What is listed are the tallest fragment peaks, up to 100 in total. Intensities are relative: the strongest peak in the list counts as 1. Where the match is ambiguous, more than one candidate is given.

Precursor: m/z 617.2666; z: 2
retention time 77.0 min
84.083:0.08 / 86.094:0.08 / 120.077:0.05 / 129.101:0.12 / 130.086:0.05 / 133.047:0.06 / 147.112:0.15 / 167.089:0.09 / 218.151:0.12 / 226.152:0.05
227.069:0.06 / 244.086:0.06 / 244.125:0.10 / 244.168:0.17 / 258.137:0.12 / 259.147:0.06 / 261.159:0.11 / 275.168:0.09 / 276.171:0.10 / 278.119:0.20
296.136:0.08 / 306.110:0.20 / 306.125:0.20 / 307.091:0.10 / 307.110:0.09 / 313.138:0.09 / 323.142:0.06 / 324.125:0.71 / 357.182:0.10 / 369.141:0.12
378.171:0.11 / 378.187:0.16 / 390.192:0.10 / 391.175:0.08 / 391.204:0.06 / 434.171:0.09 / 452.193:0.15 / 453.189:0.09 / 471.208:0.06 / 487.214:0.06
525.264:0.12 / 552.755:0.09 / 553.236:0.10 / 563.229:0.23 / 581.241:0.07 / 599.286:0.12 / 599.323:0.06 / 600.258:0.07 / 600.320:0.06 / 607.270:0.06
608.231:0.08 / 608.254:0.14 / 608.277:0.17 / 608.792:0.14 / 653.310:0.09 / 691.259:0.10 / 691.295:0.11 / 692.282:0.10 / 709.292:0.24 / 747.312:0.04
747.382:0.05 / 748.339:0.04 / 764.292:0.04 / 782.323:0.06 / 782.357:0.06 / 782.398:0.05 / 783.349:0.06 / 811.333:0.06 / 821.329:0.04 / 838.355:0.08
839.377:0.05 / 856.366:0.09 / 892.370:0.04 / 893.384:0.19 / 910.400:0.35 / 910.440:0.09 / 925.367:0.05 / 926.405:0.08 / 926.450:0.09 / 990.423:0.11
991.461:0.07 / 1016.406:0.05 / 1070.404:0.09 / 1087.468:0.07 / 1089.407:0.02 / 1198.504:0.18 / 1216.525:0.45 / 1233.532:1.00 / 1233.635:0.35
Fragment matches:
y1: 147.112
y2: 218.151
y3: 378.187
y5: 653.310
y6: 782.357
y7: 910.400
y8^2: 552.755
b2: 324.125
b3: 452.193
b4: 581.241
b5: 709.292
b6: 856.366
b7: 1016.406
y1-17: 130.086
y7-17: 893.384
y8-17: 1087.468
b2-18: 306.125
b3-18: 434.171
b4-18: 563.229
b5-18: 691.295
b5-17: 692.282
b6-18: 838.355
b8-17: 1070.404
a2: 296.136
p-18^2: 608.254
Hits:
#1 EH[Carbamidomethyl]QEQFC[Carbamidomethyl]AK (likely)
#2 [Carbamidomethyl]-EHQEQFC[Carbamidomethyl]AK (long shot)
Localization is not certain.

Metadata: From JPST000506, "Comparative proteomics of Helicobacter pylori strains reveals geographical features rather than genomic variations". Sample details: organism: Helicobacter pylori. The peptides come from proteins digested with trypsin.